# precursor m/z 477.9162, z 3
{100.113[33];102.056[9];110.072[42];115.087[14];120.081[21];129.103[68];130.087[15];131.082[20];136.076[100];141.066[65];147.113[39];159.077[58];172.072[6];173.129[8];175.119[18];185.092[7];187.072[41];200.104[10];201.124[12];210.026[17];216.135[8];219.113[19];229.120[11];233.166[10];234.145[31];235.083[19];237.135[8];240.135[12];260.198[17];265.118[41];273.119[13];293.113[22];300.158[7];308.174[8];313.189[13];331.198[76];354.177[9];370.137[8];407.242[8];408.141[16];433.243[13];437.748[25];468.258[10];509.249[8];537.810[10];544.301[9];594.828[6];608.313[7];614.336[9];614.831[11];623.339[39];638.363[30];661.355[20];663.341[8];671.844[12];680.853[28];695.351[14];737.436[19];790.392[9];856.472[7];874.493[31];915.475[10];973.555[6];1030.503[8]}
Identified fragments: 147.113 is y1+ +K, 234.145 is y2+ +S, 331.198 is y3+ +P, 468.258 is y4+ +H, 638.363 is y6+ +GI, 737.436 is y7+ +V, 874.493 is y8+ +H, 437.748 is y8++, 973.555 is y9+ +V, 537.810 is y10++ +T, 594.828 is y11++ +N, 623.339 is y12++ +G, 680.853 is y13++ +N(deam), 187.072 is b2+ +AN(deam), 129.103 is y1-H2O+, 130.087 is y1-NH3+, 216.135 is y2-H2O+, 313.189 is y3-H2O+, 856.472 is y8-H2O+, 614.336 is y12-H2O++, 614.831 is y12-NH3++, 671.844 is y13-H2O++, 159.077 is a2+, 172.072 is internal GN, 173.129 is internal TV-CO, 185.092 is internal PS, 201.124 is internal TV, 237.135 is internal VH, 273.119 is internal GNT, 308.174 is internal GIH, 407.242 is internal HVGI, 110.072 is Imm-H
Shortlist:
1. AN(deam)GNTVHVGIHPSK (0.99)
Monoisotopic mass: 1430.7266 Da
Error: +0.1 ppm
Explained intensity: 54%
Bonds covered: 12 of 13
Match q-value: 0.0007
Protein: 50S ribosomal protein L24, chloroplastic (Esi_0091_0005, D7G8N0)
Observed mass: 1430.727 Da
Residues whose order the peaks leave open: G9-I10

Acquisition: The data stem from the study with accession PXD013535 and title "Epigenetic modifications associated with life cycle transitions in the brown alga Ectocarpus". Sample species: Ectocarpus siliculosus. Conditions of this sample: strain: Ec32; material: histones from isolated nuclei; extract: acid-extracted histones, SDS-PAGE gel band, protease digest. Proteins were proteolysed with trypsin. Measured on Q Exactive HF-X (HCD).